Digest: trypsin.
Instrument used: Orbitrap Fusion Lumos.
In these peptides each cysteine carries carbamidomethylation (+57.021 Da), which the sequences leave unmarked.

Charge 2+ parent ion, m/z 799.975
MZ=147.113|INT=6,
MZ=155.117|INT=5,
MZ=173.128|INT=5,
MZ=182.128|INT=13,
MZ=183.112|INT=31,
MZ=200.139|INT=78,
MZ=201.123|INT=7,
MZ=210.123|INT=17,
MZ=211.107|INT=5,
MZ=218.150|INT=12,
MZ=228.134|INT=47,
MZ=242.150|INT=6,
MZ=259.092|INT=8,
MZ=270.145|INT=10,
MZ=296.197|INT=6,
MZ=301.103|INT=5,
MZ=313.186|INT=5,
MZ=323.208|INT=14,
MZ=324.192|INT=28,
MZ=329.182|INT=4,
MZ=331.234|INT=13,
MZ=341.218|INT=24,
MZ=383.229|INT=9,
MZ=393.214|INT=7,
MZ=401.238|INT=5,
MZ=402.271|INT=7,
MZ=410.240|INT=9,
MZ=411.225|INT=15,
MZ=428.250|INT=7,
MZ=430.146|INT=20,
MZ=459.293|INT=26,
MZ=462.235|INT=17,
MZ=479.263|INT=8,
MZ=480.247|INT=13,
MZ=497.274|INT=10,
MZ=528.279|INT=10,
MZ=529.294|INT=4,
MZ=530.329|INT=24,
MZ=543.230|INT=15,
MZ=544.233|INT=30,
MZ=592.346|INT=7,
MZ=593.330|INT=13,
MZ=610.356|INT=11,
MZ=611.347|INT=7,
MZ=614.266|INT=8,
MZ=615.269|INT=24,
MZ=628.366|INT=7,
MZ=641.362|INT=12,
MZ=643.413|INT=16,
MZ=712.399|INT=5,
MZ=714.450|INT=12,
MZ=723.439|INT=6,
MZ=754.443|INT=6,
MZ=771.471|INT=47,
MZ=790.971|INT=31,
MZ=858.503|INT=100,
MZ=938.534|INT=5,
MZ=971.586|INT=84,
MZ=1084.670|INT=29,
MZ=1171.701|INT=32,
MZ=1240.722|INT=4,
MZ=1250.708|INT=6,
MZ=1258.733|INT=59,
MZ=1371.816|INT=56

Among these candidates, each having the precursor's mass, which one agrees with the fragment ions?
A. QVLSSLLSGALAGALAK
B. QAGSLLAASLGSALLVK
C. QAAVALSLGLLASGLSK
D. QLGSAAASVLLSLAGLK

A
Matching the b and y ions to the spectrum gives 19 for A, 3 for B, 3 for C and 3 for D.

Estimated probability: 0.99
Assignments: 147.113 -> y1 +K; 218.150 -> y2 +A; 331.234 -> y3 +L; 402.271 -> y4 +A; 459.293 -> y5 +G; 530.329 -> y6 +A; 643.413 -> y7 +L; 714.450 -> y8 +A; 771.471 -> y9 +G; 858.503 -> y10 +S; 971.586 -> y11 +L; 1084.670 -> y12 +L; 1171.701 -> y13 +S; 1258.733 -> y14 +S; 1371.816 -> y15 +L; 228.134 -> b2 +QV; 341.218 -> b3 +L; 428.250 -> b4 +S; 628.366 -> b6 +SL; 201.123 -> y2-NH3; 754.443 -> y9-NH3; 1240.722 -> y14-H2O; 210.123 -> b2-H2O; 211.107 -> b2-NH3; 323.208 -> b3-H2O; 324.192 -> b3-NH3; 410.240 -> b4-H2O; 411.225 -> b4-NH3; 497.274 -> b5-H2O; 610.356 -> b6-H2O; 723.439 -> b7-H2O; 938.534 -> b10-H2O; 1250.708 -> b14-H2O; 200.139 -> a2; 790.971 -> parent-H2O^2+; 242.150 -> int(GAL); 313.186 -> int(GALA); 329.182 -> int(LSGA); 401.238 -> int(LSSL)